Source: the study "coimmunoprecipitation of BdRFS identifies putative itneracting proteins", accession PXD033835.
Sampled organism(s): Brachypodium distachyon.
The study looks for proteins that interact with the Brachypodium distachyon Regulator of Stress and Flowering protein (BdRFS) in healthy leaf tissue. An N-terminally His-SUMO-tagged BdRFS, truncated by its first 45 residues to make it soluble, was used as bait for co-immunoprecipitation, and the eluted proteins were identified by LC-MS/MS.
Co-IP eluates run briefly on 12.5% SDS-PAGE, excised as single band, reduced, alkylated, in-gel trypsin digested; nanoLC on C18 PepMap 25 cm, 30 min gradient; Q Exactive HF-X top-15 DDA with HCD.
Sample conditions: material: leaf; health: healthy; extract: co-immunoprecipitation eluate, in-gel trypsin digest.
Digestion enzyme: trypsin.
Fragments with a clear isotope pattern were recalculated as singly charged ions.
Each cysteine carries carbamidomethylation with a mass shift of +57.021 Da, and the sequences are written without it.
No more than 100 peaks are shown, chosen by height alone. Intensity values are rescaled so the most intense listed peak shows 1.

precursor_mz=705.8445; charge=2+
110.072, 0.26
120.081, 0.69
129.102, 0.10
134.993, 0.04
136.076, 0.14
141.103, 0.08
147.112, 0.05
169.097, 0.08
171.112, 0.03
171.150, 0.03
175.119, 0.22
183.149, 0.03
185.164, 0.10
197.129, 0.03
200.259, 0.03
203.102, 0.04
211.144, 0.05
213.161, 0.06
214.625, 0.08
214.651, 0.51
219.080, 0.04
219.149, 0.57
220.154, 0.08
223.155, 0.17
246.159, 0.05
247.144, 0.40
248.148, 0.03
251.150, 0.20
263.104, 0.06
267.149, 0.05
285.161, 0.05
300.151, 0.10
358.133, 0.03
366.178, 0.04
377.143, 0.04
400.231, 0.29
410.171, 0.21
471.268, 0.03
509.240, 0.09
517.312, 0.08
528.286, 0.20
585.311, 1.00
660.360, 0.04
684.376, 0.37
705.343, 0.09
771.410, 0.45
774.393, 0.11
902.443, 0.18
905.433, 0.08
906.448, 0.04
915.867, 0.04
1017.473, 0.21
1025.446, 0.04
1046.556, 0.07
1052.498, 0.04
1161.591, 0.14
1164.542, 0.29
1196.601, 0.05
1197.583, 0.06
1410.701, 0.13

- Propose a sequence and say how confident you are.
    VFFDMSVGGAPAGR	0.99

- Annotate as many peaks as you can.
  120.081 (immonium F) | 141.103 (internal-AP-CO) | 169.097 (internal-AP) | 175.119 (y1) | 219.080 (internal-MS) | 219.149 (a2) | 220.154 (a2 13C) | 247.144 (b2) | 248.148 (b2 13C) | 263.104 (internal-FD) | 400.231 (y4) | 410.171 (internal-FFD) | 471.268 (y5) | 509.240 (b4) | 528.286 (y6) | 585.311 (y7) | 684.376 (y8) | 771.410 (y9) | 902.443 (y10) | 1017.473 (y11) | 1164.542 (y12)

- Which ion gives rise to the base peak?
  m/z 585.311 represents y7, namely the last 7 residues (GGAPAGR), charge 1+.

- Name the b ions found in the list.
  b2 and b4.

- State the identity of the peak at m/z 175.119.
  That's y1 at m/z 175.119, in other words the last residue (R), charge 1+.